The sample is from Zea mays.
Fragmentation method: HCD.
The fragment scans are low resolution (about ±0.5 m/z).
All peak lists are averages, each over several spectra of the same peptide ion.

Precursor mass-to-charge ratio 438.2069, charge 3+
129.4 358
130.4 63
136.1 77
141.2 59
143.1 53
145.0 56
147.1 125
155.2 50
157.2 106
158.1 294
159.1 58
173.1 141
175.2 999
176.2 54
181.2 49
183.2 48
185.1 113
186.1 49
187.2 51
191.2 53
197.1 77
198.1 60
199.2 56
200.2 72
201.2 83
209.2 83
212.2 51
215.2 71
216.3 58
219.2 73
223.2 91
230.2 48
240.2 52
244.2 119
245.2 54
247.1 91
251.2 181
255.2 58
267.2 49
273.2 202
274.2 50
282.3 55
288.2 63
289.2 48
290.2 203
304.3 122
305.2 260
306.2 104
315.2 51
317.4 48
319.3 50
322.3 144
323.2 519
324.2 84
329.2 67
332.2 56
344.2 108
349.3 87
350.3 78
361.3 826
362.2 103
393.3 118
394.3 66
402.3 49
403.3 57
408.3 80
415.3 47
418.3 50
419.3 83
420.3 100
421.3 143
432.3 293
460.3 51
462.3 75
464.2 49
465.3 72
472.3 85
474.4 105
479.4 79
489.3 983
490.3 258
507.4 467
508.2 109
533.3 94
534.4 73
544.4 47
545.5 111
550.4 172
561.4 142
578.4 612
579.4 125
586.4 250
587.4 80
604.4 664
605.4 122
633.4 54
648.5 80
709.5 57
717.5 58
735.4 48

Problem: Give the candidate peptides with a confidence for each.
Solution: NAHLAAMDGAADR
Reliability: 99%

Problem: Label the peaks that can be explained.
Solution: 157.2 -> y1-H2O; 158.1 -> a2 or y1-NH3; 175.2 -> y1; 273.2 -> y2-NH3; 290.2 -> y2; 305.2 -> b3-H2O; 323.2 -> b3; 344.2 -> y3-NH3; 361.3 -> y3; 362.2 -> y3 M+1; 418.3 -> b4-H2O; 419.3 -> b4-NH3; 432.3 -> y4; 472.3 -> y5-NH3; 489.3 -> y5; 507.4 -> b5; 508.2 -> b5 M+1; 578.4 -> b6; 579.4 -> b6 M+1; 604.4 -> y6; 605.4 -> y6 M+1; 709.5 -> b7; 735.4 -> y7

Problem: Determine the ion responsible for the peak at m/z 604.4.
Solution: Assignment for m/z 604.4: y6, i.e. the last 6 residues (DGAADR), charge 1+.

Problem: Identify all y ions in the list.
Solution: y1, y2, y3, y4, y5, y6 and y7.

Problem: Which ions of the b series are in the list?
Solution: b3, b5, b6 and b7.